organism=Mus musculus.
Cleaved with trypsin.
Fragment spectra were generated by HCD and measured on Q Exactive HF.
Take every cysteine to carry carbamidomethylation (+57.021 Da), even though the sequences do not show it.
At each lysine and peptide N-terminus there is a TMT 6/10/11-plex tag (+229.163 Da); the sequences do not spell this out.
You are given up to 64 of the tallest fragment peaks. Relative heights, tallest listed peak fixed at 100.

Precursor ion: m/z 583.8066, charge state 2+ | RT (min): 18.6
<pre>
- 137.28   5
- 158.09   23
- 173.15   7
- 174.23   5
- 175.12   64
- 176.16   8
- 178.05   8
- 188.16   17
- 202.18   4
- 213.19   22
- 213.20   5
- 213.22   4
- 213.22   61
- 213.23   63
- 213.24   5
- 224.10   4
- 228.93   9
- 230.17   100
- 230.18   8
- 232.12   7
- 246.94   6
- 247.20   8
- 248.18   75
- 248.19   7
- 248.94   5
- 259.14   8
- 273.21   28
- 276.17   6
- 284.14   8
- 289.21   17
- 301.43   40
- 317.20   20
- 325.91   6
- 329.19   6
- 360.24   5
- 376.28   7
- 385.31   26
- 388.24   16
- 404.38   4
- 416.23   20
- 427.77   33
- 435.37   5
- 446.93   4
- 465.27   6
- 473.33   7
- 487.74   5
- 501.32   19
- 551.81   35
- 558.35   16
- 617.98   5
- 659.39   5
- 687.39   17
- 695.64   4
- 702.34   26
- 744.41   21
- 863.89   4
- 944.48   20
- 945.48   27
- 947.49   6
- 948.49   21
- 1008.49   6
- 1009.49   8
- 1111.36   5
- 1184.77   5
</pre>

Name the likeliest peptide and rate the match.
SAIGEGM[Oxidation]TR [99%]

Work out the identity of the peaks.
* 158.09 = y1-NH3
* 175.12 = y1
* 230.17 = tag ion
* 259.14 = y2-NH3
* 276.17 = y2
* 289.21 = a1
* 317.20 = b1
* 360.24 = a2
* 388.24 = b2
* 416.23 = y4-CH4SO
* 473.33 = a3
* 501.32 = b3
* 551.81 = precursor-CH4SO(2+)
* 558.35 = b4
* 659.39 = a5
* 687.39 = b5
* 744.41 = b6

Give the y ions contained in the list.
y1 and y2.

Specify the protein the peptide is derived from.
V-type proton ATPase subunit B, kidney isoform (Atp6v1b1, Q91YH6), residues 398 to 406 (not unique: other genes encoding it, 1).

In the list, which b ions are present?
b1, b2, b3, b4, b5 and b6.

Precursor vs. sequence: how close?
The calculated m/z comes out at 583.8055, for an error of +1.9 ppm.